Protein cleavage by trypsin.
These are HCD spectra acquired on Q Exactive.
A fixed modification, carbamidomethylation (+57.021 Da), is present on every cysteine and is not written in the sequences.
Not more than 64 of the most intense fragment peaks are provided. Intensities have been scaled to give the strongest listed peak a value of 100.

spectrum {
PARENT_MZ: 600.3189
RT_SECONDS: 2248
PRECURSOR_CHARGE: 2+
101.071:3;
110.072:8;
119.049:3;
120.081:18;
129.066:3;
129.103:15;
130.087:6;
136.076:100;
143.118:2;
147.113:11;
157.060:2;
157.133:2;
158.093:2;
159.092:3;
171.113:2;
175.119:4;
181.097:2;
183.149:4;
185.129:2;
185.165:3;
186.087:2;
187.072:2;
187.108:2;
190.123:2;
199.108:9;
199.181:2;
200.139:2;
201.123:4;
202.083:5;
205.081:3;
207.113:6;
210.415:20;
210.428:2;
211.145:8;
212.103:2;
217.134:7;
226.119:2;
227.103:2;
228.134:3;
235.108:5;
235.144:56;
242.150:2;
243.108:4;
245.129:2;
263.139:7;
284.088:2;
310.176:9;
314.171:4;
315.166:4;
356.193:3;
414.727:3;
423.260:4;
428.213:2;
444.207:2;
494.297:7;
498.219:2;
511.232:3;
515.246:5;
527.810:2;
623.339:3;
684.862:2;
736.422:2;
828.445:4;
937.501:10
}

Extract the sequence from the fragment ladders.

Precursor record: m/z 600.3189 | charge 2+ | neutral mass 1198.623 Da.

y-ion series, C-terminus onward, starting at 19.018 (water plus a proton):
y1 147.113: +128.095 = K
y2 310.176: +163.063 = Y
y3 423.260: +113.084 = L/I
y4 494.297: +71.037 = A
y5 623.339: +129.042 = E
y6 736.422: +113.083 = L/I
y8 937.501: +201.079 = a gap (could be N + S, in either order)
Subtract the last y ion from the whole peptide (MH+): 262.13 = a gap (could be V + Y, in either order)

These steps get as far as <262.13><201.079>LEALYK, leaving the gaps open. Mass does not tell L from I, so L stands for either.

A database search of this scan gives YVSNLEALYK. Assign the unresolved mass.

262.13: YV, 262.132 by calculation
201.079: SN, 201.075 by calculation
Peptide mass: 1198.623 Da (calculated).

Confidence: 0.99
Labelled peaks: 129.103 [y1-H2O+], 130.087 [y1-NH3+], 136.076 [immonium Y], 147.113 [y1+], 157.133 [AL-CO internal], 185.129 [AL internal], 187.108 [VS internal], 200.139 [NL-CO internal], 202.083 [SN internal], 228.134 [NL internal], 235.144 [a2+], 245.129 [b2-H2O+], 263.139 [b2+], 310.176 [y2+], 314.171 [LEA internal], 315.166 [SNL internal], 423.260 [y3+], 428.213 [NLEA internal], 444.207 [SNLE internal], 494.297 [y4+], 623.339 [y5+], 736.422 [y6+], 937.501 [y8+]